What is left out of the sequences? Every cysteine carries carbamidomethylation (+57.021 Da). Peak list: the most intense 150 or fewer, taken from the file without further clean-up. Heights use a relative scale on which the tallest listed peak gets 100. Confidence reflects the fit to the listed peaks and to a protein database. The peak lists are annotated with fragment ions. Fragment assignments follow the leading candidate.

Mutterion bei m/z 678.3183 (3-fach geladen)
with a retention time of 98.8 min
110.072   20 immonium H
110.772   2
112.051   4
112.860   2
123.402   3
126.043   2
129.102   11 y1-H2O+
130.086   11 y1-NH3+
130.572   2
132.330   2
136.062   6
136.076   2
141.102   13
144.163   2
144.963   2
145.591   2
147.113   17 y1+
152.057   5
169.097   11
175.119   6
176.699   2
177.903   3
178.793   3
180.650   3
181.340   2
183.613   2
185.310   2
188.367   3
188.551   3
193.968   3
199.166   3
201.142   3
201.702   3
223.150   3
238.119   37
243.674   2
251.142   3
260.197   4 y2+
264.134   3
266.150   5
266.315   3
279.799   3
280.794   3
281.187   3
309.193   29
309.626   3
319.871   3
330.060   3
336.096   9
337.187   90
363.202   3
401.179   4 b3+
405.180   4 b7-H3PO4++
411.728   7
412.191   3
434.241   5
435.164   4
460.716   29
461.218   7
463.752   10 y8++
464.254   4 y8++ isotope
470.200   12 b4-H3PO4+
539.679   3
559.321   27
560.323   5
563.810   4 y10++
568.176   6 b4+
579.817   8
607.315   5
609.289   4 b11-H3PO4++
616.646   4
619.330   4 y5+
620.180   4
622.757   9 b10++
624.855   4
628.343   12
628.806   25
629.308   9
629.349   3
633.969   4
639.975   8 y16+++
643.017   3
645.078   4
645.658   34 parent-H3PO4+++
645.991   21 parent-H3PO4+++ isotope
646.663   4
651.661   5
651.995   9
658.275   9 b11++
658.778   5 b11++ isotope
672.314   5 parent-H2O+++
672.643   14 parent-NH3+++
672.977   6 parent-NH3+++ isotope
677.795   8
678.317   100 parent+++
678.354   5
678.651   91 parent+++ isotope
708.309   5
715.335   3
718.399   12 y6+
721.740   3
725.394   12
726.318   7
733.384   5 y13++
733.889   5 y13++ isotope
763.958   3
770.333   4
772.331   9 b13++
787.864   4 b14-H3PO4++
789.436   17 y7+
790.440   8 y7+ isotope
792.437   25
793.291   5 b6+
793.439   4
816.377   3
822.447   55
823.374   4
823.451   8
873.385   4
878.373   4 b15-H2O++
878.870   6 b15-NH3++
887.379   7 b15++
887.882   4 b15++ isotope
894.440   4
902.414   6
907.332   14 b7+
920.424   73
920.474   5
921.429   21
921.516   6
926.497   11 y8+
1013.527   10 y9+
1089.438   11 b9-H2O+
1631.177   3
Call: DERS[Phospho]PQNLSHAVEETLK
Conf.: confident, 99%
Chemical formula: C81H134N25O34P
Theoretical neutral mass: 2031.9263 Da
Precursor mass error: +3.3 ppm
Bonds covered: 13 of 16
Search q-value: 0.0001
Measured neutral mass: 2031.933 Da
Order not shown by the fragments: E2-R3, P5-Q6, E14-T15

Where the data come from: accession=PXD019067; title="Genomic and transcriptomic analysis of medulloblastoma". The sample derives from Mus musculus. Sample conditions: material: cerebellar neural progenitor cells (primary culture); extract: phosphopeptides. Digestion of the proteins employed trypsin. MS/MS acquired on LTQ Orbitrap Elite.